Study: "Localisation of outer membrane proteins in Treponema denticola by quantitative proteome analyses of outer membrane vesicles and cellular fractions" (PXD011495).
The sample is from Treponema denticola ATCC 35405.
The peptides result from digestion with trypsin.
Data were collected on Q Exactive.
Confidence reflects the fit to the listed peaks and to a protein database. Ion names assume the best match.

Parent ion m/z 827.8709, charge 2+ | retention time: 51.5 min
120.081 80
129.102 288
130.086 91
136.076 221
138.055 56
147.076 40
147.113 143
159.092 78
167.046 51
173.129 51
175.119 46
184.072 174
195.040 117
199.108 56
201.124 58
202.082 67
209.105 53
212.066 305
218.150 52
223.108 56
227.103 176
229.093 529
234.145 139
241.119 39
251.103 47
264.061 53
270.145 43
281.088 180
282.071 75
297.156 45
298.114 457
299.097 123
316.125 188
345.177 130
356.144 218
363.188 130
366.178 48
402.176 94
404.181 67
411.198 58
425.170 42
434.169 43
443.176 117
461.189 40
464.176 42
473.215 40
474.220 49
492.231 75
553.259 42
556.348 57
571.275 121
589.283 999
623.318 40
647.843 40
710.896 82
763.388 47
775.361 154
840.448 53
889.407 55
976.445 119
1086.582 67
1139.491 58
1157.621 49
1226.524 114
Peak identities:
mz,ion
147.11,y1 +K
234.15,y2 +S
363.19,y3 +E
492.23,y4 +E
589.28,y5 +P
775.36,y6 +W
889.41,y7 +N
976.45,y8 +S
1139.49,y9 +Y
1226.52,y10 +S
229.09,b2 +NN
316.13,b3 +S
129.10,y1-H2O
130.09,y1-NH3
345.18,y3-H2O
474.22,y4-H2O
571.28,y5-H2O
212.07,b2-NH3
298.11,b3-H2O
299.10,b3-NH3
411.20,b4-H2O
173.13,int SL-CO
184.07,int NS-H2O
199.11,int PE-CO
201.12,int SL
202.08,int NS
223.11,int SY-CO
227.10,int PE
251.10,int SY
356.14,int PEE
443.18,int PEES
136.08,imm Y
159.09,imm W
Best match: NNSLSYSNWPEESK (0.99)
Calculated mass: 1653.7271 Da
Error: +0.1 ppm
Backbone bonds with an ion: 12 of 13
From protein: HNH nuclease domain-containing protein (TDE_0228, Q73R63)
Protein positions: 68-81
Order taken from the database: none